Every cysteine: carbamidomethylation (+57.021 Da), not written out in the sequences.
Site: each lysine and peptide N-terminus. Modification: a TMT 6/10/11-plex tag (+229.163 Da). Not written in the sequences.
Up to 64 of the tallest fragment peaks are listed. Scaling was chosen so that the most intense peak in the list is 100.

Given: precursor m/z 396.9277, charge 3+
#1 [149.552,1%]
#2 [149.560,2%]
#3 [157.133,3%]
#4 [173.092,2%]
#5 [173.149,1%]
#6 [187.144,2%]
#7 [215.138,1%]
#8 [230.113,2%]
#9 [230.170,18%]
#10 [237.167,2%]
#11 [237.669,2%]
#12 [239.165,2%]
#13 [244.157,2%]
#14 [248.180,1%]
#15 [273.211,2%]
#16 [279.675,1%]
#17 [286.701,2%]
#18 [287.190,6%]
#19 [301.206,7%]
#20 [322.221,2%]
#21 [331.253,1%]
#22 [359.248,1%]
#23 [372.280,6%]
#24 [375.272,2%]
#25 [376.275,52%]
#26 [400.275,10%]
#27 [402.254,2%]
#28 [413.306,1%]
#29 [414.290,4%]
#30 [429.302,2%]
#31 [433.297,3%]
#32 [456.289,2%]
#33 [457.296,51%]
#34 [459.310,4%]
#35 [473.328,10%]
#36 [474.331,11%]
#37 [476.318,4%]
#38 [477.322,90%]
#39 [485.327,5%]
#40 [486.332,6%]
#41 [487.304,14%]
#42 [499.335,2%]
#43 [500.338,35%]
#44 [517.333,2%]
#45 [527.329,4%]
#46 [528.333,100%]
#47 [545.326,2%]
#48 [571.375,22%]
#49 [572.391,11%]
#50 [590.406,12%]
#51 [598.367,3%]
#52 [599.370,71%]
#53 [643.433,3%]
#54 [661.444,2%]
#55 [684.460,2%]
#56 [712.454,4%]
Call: GLGAALTK
Certainty: confident, 99%
Calculated mass: 1187.7644 Da
Error: -2.6 ppm
Bond coverage: 7 of 7
Protein match: ATP synthase-like protein (CTHT_0058350, G0SCT4)
Protein positions: 76-83
Species: Chaetomium thermophilum
Precursor neutral mass: 1187.761 Da
Peak labels: y(1) 376.275, y(2) 477.322, y(2)^2+ 239.165, y(3) 590.406, y(4) 661.444, b(1) 287.190, b(2) 400.275, b(3) 457.296, b(4) 528.333, b(5) 599.370, b(6) 712.454, y(1)-17 359.248, y(2)-18 459.310, y(3)-18 572.391, y(3)-18^2+ 286.701, y(4)-18 643.433, y(4)-18^2+ 322.221, a(2) 372.280, a(3) 429.302, a(4) 500.338, a(5) 571.375, a(6) 684.460, internal LT-28 187.144, internal LT 215.138, tag ion 230.170

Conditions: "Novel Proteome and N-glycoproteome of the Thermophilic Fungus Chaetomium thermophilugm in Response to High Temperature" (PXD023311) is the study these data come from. Taxonomy: Thermochaetoides thermophila. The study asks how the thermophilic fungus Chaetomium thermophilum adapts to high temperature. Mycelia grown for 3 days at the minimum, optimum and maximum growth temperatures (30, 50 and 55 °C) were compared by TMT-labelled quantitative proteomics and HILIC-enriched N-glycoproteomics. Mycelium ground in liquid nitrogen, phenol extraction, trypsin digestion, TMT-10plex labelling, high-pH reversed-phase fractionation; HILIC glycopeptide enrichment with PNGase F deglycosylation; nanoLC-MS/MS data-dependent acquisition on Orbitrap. The sample: strain: CGMCC 3.17990; material: mycelium; medium: CCM medium; time: 3 days growth; temperature: 30, 50 and 55 °C mixed in one TMT set; fraction: 5. Digest: trypsin. Measured on Q Exactive Plus (HCD).